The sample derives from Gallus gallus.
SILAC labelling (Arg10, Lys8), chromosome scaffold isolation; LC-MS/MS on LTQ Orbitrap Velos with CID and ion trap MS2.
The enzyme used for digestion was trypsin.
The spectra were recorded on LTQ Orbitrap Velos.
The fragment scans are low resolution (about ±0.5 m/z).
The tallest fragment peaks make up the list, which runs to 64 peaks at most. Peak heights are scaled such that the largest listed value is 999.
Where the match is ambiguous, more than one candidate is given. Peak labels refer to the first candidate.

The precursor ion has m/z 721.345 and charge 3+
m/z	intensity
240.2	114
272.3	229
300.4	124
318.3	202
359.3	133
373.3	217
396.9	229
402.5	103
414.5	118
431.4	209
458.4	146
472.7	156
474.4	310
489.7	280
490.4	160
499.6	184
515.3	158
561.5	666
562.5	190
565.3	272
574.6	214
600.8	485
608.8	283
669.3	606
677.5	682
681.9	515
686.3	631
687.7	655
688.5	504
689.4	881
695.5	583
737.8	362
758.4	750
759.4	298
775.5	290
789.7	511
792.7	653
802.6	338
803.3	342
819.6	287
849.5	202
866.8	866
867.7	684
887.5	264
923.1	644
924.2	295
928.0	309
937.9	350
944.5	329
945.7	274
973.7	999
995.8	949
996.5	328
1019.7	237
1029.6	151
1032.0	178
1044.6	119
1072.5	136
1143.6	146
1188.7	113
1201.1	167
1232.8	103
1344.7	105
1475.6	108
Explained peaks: 272.3 is y2 +PR | 373.3 is y3 +T | 474.4 is y4 +T | 561.5 is y5 +S | 689.4 is y6 +Q | 1019.7 is y9 +SNE | 574.6 is y10^2 +Q | 687.7 is y12^2 +PE | 866.8 is y15^2 +EKT | 923.1 is y16^2 +I | 973.7 is y17^2 +T | 318.3 is b3 +TDT | 431.4 is b4 +I | 789.7 is b7 +EKT | 1143.6 is b10 +PEQ | 1344.7 is b12 +SN | 499.6 is b9-H2O^2 | 737.8 is b13^2 or y13^2 | 562.5 is y5 isotope
Candidate: TDTIEKTPEQSNEQSTTPR
Reliability: high
Calculated monoisotopic mass: 2161.0135 Da | Explained intensity: 35% | Bonds covered: 12 of 18 | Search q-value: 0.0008 | Protein's organism: Gallus gallus | Order not fixed by the main ion series: T1-D2, E5-T7, P8-E9, S11-N12, P18-R19